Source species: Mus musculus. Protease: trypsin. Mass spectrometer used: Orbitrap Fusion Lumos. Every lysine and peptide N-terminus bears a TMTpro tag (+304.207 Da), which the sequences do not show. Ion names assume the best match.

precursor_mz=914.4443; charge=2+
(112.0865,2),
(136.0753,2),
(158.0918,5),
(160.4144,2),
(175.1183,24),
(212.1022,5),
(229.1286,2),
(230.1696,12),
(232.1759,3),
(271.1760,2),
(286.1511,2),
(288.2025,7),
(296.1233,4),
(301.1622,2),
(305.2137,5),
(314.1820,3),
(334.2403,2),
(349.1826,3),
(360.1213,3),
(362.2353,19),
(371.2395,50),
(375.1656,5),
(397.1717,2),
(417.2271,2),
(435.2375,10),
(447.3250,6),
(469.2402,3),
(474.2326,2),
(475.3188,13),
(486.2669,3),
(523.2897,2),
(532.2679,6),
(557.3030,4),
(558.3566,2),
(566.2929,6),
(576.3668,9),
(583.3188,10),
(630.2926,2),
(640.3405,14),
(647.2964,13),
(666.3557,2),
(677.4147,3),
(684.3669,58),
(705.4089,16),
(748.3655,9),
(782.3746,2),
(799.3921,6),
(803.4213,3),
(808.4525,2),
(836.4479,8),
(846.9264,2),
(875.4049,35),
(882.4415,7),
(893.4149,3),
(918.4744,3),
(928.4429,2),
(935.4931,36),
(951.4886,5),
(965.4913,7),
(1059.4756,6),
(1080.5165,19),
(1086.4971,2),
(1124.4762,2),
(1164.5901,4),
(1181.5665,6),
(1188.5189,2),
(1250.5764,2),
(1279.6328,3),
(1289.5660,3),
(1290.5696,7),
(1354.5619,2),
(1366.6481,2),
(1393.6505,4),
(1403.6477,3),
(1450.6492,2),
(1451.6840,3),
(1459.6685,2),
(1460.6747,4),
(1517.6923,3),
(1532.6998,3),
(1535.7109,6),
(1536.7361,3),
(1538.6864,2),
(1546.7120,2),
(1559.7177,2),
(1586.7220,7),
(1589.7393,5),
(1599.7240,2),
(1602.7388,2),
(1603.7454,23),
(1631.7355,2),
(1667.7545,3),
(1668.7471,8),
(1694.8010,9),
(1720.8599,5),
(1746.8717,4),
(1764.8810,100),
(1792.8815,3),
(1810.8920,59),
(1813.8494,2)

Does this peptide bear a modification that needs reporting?
Yep: oxidation on M11.

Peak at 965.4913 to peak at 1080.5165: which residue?
Observed 115.0252, residue mass 115.0269, matched to aspartate (D).

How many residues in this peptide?
Number of residues: 13.

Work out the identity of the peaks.
112.0865 is immonium R-17, 158.0918 is y1-17, 175.1183 is y1, 271.1760 is y2-17, 288.2025 is y2, 305.2137 is cleaved tag, 334.2403 is a1, 360.1213 is PDM[+15.9949] internal, 362.2353 is b1, 371.2395 is y3-64, 417.2271 is y3-18, 435.2375 is y3, 447.3250 is a2, 475.3188 is b2, 486.2669 is y4-64, 558.3566 is b3-18, 576.3668 is b3, 583.3188 is y5-64, 630.2926 is y5-17, 677.4147 is a4, 684.3669 is y6-64, 705.4089 is b4, 748.3655 is y6, 799.3921 is y7-64, 808.4525 is a5, 836.4479 is b5, 882.4415 is precursor-64^2, 965.4913 is b6, 1059.4756 is y9-64, 1080.5165 is b7, 1181.5665 is b8, 1188.5189 is y10-64, 1289.5660 is y11-64, 1393.6505 is b10

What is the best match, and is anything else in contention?
GLTEMEDTPDM[+15.9949]LR (confidence 99%)